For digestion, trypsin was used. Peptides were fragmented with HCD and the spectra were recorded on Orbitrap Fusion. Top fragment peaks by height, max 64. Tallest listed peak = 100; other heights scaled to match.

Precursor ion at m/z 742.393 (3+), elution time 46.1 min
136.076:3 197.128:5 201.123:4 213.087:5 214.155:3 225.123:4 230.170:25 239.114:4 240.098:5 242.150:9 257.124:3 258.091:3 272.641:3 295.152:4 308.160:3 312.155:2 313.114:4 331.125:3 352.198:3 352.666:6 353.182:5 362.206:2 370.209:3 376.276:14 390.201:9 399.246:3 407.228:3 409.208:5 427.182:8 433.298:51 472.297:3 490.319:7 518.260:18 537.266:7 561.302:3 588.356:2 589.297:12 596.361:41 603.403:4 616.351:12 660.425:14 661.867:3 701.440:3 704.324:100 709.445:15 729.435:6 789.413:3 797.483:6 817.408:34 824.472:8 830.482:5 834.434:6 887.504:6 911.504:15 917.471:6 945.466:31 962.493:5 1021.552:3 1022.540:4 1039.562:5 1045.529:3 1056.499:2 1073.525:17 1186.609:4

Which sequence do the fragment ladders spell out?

The 3+ precursor at m/z 742.393 corresponds to a neutral mass of 2224.157 Da.

y series, C-terminal end first, starting from the mass of water plus a proton (19.018):
y1 376.276: +357.258 = K(+229.16)
y2 433.298: +57.022 = G
y3 596.361: +163.063 = Y
y4 709.445: +113.084 = L/I
y5 824.472: +115.027 = D
y6 911.504: +87.032 = S
y7 1039.562: +128.058 = Q
Last y -> MH+ (whole peptide): 1185.60 = unidentified residues

From the N-terminus, the b series, with one proton (1.007) as its origin:
b1 390.201: +389.194 = C(+57.02) with the terminal +229.16
b2 518.260: +128.059 = Q
b3 589.297: +71.037 = A
b4 704.324: +115.027 = D
b5 817.408: +113.084 = L/I
b6 945.466: +128.058 = Q
b7 1073.525: +128.059 = Q
b8 1186.609: +113.084 = L/I

The matching peptide is (+229.16)-C(+57.02)QADLQQLQSDLYGK(+229.16); 2224.156 Da is its calculated mass. The masses do not tell L from I, so that choice is not read from the ladders.

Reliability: 99%
Identified fragments:
136.076 imm. Y
214.155 LQ-CO internal
230.170 tag ion
242.150 LQ internal
257.124 QQ internal
313.114 QSD-H2O internal
331.125 QSD internal
362.206 a1
370.209 LQQ internal
376.276 y1
390.201 b1
433.298 y2
518.260 b2
561.302 a3
589.297 b3
596.361 y3
704.324 b4
709.445 y4
789.413 a5
817.408 b5
824.472 y5
911.504 y6
917.471 a6
945.466 b6
1021.552 y7-H2O
1022.540 y7-NH3
1039.562 y7
1045.529 a7
1056.499 b7-NH3
1073.525 b7
1186.609 b8